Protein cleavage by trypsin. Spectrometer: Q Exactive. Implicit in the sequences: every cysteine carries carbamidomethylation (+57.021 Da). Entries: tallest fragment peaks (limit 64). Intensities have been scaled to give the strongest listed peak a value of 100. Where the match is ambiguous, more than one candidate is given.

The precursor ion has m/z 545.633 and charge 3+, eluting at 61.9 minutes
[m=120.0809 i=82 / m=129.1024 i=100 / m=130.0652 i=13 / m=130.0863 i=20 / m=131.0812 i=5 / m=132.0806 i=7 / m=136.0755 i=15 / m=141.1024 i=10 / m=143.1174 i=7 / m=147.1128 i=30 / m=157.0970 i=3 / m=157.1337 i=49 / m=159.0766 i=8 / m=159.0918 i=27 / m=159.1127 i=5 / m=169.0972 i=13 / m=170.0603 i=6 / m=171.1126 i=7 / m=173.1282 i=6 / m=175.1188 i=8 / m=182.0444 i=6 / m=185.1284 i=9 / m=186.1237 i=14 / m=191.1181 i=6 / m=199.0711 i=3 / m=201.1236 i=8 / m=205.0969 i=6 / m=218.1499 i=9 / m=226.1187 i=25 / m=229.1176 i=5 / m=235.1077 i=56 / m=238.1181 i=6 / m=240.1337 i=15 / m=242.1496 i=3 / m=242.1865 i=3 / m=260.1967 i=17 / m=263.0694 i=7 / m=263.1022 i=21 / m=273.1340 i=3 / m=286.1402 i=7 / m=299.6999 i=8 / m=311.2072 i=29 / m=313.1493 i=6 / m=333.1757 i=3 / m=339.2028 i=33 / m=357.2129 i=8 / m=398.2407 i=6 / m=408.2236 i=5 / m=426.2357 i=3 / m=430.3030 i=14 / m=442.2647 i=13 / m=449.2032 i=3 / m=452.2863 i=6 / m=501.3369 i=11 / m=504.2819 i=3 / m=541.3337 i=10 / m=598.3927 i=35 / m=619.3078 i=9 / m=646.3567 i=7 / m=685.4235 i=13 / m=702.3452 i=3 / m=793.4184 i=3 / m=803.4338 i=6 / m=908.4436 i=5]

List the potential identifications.
AIKEVFDM(ox)SPAGIIK [0.99]

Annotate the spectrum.
y1-18: 129.1024
imm. F: 120.0809
a2: 157.1337
y6: 598.3927
int PAGI: 339.2028
y1: 147.1128
int PAG: 226.1187
y1-17: 130.0863
y2: 260.1967
y4: 430.3030
y7: 685.4235
b4: 442.2647
y5: 501.3369
b5: 541.3337
b2: 185.1284
int KEV: 357.2129
y6^2: 299.6999
int SPAG: 313.1493
b7: 803.4338
int PAGII: 452.2863
y8-17^2: 408.2236
int AGI: 242.1496
y2-18: 242.1865
int KEVF: 504.2819

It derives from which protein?
S-adenosylmethionine synthase (metK, Q73JR4), residues 336 to 350.

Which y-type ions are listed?
y1, y2, y4, y5, y6 and y7.

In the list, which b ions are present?
b2, b4, b5 and b7.